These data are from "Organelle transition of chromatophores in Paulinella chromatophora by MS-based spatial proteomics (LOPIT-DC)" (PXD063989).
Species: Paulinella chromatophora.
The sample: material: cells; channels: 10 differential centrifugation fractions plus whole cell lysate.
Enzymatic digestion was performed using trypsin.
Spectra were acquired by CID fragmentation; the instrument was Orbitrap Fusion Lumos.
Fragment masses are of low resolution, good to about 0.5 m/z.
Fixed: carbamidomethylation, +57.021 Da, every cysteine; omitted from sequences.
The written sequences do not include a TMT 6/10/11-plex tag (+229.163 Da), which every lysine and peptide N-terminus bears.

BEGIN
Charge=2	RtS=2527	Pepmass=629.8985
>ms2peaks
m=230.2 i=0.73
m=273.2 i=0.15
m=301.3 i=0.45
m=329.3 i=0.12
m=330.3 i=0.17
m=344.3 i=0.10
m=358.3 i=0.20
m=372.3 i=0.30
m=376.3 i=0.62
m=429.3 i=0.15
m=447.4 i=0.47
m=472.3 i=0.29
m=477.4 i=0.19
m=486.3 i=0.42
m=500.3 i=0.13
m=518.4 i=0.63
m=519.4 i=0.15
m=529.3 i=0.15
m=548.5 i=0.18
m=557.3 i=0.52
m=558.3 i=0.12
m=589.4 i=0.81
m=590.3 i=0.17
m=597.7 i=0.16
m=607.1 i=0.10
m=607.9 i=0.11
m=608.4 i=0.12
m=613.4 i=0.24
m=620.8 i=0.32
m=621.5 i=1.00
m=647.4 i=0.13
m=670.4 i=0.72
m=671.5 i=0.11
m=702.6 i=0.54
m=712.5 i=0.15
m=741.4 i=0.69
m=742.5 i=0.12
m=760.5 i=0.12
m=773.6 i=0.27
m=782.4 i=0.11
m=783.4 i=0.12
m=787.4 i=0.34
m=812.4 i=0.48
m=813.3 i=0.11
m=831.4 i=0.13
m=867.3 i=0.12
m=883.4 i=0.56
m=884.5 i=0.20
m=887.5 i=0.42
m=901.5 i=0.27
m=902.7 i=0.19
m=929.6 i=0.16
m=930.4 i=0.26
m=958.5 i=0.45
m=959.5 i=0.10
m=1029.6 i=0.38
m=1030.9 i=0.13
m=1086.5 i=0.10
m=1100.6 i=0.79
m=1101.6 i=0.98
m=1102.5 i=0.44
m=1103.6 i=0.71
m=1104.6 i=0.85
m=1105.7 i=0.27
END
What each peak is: 376.3 -> y1; 447.4 -> y2; 518.4 -> y3; 589.4 -> y4; 702.6 -> y5; 773.6 -> y6; 887.5 -> y7; 958.5 -> y8; 301.3 -> b1; 372.3 -> b2; 486.3 -> b3; 557.3 -> b4; 670.4 -> b5; 741.4 -> b6; 812.4 -> b7; 883.4 -> b8; 358.3 -> y1-H2O; 429.3 -> y2-H2O; 500.3 -> y3-H2O; 273.2 -> a1; 344.3 -> a2; 529.3 -> a4; 620.8 -> p-H2O²⁺; 519.4 -> y3 M+1; 558.3 -> b4 M+1; 590.3 -> y4 M+1; 671.5 -> b5 M+1; 742.5 -> b6 M+1; 813.3 -> b7 M+1; 884.5 -> b8 M+1; 959.5 -> y8 M+1
Assignment: AANALAAAK
Conf.: 99%
Theoretical neutral mass: 1257.7811 Da | Matched intensity: 51% | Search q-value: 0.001 | Neutral mass: 1257.782 Da | Stretches of unproven order: none